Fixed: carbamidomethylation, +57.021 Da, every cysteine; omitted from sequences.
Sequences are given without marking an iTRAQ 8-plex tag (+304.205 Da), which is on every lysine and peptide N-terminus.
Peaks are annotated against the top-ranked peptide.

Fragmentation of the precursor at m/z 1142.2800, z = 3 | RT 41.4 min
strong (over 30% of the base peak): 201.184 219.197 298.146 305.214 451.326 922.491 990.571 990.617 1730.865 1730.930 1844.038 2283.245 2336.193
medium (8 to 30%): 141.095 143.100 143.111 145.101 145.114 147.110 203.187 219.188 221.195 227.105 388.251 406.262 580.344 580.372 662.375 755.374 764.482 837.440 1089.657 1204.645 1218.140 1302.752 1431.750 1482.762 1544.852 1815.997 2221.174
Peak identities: 227.105 PE internal, 305.214 cleaved tag, 406.262 b1, 451.326 y1, 580.372 y2, 755.374 b4, 764.482 y4, 837.440 b9(2+), 922.491 b11(2+), 990.571 y6, 1089.657 y7, 1218.140 b16(2+), 1431.750 b7, 1482.762 y10, 1544.852 b8, 1730.930 b10, 2221.174 b14, 2336.193 b15
What it could be:
1. TGYEKDELEGIVYDDVPEALEK [very high, 99%]
Molecular formula: C132[13C]21H242N33[15N]3O51
Calculated monoisotopic mass: 3423.8065 Da
Precursor mass error: +3.4 ppm
Bonds covered: 14 of 21
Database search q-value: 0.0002
Order taken from the database: G2-E4, K5-E7, Y13-D14, P17-E18, A19-L20

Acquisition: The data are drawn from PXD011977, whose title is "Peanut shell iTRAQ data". The origin of the sample is Arachis hypogaea. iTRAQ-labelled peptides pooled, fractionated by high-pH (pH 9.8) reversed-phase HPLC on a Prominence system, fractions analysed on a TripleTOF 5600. Conditions of this sample: run type: fraction series; material: shell; extract: high-pH reversed-phase peptide fraction; itraq channels: mixed treatment conditions. Proteins were digested with trypsin. Instrument for these spectra: TripleTOF 5600.